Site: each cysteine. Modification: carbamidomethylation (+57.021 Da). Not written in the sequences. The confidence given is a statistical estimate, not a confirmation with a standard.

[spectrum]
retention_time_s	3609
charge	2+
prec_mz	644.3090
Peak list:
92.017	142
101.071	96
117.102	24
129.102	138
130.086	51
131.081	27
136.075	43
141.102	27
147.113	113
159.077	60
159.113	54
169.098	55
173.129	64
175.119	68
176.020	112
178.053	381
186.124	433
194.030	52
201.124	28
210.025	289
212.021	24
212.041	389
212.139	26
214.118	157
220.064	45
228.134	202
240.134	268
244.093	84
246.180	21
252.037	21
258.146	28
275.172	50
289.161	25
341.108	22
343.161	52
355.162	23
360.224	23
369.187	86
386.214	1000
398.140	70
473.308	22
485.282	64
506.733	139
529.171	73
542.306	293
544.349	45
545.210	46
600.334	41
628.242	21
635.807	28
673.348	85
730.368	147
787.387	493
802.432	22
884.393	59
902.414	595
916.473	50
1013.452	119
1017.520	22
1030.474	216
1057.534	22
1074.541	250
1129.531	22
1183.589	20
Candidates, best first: {"GTVQDGGMGVPGGR": 0.99}
Modifications: none
Molecular formula: C51H86N18O19S
Precursor mass error: -0.2 ppm
Bond coverage: 10 of 13
Assigned peaks: y4+ 386.21 | b10+ 902.41 | y9+ 787.39 | y6+ 542.31 | b3-H2O+ 240.13 | y11+ 1030.47 | internal VQ 228.13 | y8+ 730.37 | y11-H2O++ 506.73 | y11-NH3+ 1013.45 | imm Q 101.07 | y4-NH3+ 369.19 | y7+ 673.35 | internal QD 244.09 | y1+ 175.12 | internal TV-CO 173.13 | y5+ 485.28 | b2+ 159.08 | b10-H2O+ 884.39 | internal VQD 343.16 | b3+ 258.15 | parent-NH3++ 635.81 | internal TV 201.12 | a2+ 131.08 | y3+ 289.16 | y12+ 1129.53

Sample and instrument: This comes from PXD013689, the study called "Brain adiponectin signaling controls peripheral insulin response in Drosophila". Sample: Drosophila melanogaster. Experimental condition: material: whole larvae lysate; extract: anti-Myc immunoprecipitation. Protease for the digest: trypsin. For these measurements the instrument was Q Exactive.